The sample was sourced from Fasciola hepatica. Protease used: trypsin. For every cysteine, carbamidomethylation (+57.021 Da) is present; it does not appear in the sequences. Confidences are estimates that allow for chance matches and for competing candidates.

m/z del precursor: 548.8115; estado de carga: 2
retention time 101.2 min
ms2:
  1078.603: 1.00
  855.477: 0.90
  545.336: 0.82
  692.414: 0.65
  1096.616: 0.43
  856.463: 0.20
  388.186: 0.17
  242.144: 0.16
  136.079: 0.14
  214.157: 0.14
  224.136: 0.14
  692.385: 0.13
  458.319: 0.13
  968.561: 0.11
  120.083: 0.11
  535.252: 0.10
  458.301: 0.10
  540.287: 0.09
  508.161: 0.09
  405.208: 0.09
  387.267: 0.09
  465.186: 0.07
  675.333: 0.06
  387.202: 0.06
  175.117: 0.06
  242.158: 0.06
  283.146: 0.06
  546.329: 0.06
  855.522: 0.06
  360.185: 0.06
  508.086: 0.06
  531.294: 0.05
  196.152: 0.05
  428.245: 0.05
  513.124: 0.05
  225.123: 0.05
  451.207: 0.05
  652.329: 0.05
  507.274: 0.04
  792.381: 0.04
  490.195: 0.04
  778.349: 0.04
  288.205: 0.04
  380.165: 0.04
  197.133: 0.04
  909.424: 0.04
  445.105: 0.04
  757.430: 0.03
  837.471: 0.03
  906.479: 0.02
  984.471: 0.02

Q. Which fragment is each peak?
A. 120.083 = immonium F, 175.117 = y1, 214.157 = a2, 224.136 = b2-H2O, 225.123 = b2-NH3, 288.205 = y2, 387.202 = b3-H2O, 387.267 = y3, 388.186 = b3-NH3, 405.208 = b3, 428.245 = y7++, 458.301 = y4, 535.252 = b4-NH3, 545.336 = y5, 692.414 = y6, 792.381 = b7-NH3, 837.471 = y7-H2O, 855.477 = y7, 968.561 = y8, 1096.616 = parent

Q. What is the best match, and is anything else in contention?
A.
- QLYFSAVLR (0.99)

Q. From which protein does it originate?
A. ATP binding cassette subfamily B MDR TAP (D915_007681, A0A4E0R4E4), residues 118 to 126.

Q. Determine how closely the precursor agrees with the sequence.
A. m/z calculated: 548.8111. Resulting error: +0.7 ppm.

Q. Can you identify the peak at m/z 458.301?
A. The peak at m/z 458.301 is the ion y4, which here means the last 4 residues (AVLR), charge 1+.

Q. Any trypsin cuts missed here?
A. Missed sites: 0.